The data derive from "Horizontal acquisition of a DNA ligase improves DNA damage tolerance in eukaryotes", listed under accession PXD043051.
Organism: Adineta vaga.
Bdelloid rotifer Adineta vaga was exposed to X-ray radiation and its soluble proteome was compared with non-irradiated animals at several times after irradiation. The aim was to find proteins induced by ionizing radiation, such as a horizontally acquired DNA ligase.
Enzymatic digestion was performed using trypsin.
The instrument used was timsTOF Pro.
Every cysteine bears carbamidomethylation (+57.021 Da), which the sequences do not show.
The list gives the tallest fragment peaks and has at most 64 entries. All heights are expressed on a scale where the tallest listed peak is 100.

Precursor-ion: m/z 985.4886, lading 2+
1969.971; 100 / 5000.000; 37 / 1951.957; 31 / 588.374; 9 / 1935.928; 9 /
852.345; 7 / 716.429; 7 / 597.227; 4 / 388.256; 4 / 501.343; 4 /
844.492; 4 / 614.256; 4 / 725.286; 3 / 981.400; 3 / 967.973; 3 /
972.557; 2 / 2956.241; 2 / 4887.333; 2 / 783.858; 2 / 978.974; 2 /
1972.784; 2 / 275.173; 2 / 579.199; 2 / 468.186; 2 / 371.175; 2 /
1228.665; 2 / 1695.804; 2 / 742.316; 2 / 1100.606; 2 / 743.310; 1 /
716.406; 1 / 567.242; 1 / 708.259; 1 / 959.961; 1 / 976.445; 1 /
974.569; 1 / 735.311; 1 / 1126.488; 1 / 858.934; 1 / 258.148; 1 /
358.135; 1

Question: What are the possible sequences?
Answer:
1. QQNNEQQQQQQSLLQK [firm]

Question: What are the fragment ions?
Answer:
m/z 258.148: y2-NH3
m/z 275.173: y2
m/z 358.135: int. NNE
m/z 388.256: y3
m/z 468.186: b4-NH3
m/z 501.343: y4
m/z 588.374: y5
m/z 597.227: b5-NH3
m/z 614.256: b5
m/z 716.429: y6
m/z 725.286: b6-NH3
m/z 742.316: b6
m/z 844.492: y7
m/z 972.557: y8
m/z 981.400: b8-NH3
m/z 1100.606: y9
m/z 1126.488: b9
m/z 1228.665: y10
m/z 1695.804: b14
m/z 1969.971: prec

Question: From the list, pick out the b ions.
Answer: b5, b6, b9 and b14.

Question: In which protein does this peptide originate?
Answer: Protein MON2 homolog (VCS650_LOCUS12752, A0A814E7I4, Adineta steineri), residues 639 to 654 (shared; other genes: 6).

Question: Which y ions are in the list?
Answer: y2, y3, y4, y5, y6, y7, y8, y9 and y10.